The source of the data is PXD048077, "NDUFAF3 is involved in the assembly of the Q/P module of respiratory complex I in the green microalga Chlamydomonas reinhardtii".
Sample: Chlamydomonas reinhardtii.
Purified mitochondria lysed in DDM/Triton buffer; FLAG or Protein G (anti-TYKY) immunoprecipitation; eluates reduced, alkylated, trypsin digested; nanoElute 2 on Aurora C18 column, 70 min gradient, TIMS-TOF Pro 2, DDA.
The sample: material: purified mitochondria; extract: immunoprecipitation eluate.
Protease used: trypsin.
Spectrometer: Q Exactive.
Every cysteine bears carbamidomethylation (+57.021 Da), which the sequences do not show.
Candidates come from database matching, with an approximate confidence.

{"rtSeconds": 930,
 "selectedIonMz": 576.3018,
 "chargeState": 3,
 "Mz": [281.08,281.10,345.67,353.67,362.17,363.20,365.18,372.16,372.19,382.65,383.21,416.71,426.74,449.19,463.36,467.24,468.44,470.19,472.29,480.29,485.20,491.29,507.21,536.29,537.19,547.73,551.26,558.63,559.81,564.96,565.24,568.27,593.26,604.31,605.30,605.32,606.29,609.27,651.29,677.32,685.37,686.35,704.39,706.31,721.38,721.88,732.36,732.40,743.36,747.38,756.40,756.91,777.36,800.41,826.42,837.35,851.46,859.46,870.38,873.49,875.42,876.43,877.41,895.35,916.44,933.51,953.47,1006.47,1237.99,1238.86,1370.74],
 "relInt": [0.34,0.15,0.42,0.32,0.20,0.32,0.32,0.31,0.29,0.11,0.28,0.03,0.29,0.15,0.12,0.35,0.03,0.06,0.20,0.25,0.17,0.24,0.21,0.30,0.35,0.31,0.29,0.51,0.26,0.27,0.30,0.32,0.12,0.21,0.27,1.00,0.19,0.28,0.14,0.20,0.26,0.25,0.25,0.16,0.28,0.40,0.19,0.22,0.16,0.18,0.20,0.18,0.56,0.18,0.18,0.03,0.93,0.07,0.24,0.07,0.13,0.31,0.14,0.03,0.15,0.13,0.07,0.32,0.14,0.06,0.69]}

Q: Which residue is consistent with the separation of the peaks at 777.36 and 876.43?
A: The spacing comes out at 99.07. That corresponds to valine (V), residue mass 99.07.

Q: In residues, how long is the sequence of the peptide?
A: It contains 16 residues.

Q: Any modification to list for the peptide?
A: No, none.

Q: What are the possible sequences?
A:
  SQAAHNPAVFVDKNTK (99%)

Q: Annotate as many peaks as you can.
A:
- y5, 605.32
- y6, 704.39
- y7, 851.46
- y10²⁺, 559.81
- y12²⁺, 685.37
- y14²⁺, 756.40
- b6, 609.27
- b7²⁺, 353.67
- b8, 777.36
- b9, 876.43
- y4-H2O, 472.29
- y8-NH3, 933.51
- b10-NH3, 1006.47

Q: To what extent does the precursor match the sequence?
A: We calculate m/z 576.3006, so the error is +2.2 ppm.

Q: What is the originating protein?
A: Succinate--CoA ligase [ADP-forming] subunit alpha, mitochondrial (CHLRE_03g193850v5, A8IWJ8), residues 28 to 43.

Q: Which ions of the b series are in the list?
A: b6, b7, b8 and b9.

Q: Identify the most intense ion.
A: The ion y5 accounts for m/z 605.32: the last 5 residues (DKNTK), charge 1+.